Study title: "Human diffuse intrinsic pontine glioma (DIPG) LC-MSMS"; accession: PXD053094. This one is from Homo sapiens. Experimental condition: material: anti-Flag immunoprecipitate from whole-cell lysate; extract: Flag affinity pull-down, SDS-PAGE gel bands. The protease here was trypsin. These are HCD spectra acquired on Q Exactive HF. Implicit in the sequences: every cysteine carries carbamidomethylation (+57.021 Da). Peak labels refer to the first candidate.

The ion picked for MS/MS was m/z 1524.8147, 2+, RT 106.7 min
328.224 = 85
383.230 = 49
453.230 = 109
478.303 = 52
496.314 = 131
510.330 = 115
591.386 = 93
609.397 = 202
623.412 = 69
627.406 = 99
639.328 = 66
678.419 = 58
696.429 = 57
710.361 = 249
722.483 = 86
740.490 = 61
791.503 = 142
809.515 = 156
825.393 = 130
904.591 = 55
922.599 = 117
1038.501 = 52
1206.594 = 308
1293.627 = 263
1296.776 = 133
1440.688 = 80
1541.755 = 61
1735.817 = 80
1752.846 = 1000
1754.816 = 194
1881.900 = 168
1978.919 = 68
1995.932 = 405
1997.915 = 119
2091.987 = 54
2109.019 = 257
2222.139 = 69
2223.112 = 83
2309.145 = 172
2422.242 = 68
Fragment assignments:
- 453.23: y3 +MFR
- 639.33: y5 +SV
- 710.36: y6 +A
- 825.39: y7 +D
- 1038.50: y9 +NV
- 1206.59: y11 +PA
- 1293.63: y12 +S
- 1440.69: y13 +F
- 1541.76: y14 +T
- 1752.85: y16 +PN
- 1881.90: y17 +E
- 1995.93: y18 +N
- 2109.02: y19 +L
- 2309.15: y21 +SL
- 2422.24: y22 +I
- 328.22: b3 +TIL
- 627.41: b6 +LSV
- 740.49: b7 +I
- 1296.78: b12
- 1735.82: y16-17
- 1978.92: y18-17
- 2091.99: y19-17
- 510.33: b5-18
- 609.40: b6-18
- 722.48: b7-18
- 809.52: b8-18
- 922.60: b9-18
Peptide call: TILLSVISLLNEPNTFSPANVDASVMFR [0.99]
Mods: none | Chemical formula: C137H222N34O42S | Precursor mass error: +4.8 ppm | Bond coverage: 16 of 27 | Protein: Ubiquitin-conjugating enzyme E2 R2 (UBE2R2, Q712K3) | Residues: 122-149 | Organism: Homo sapiens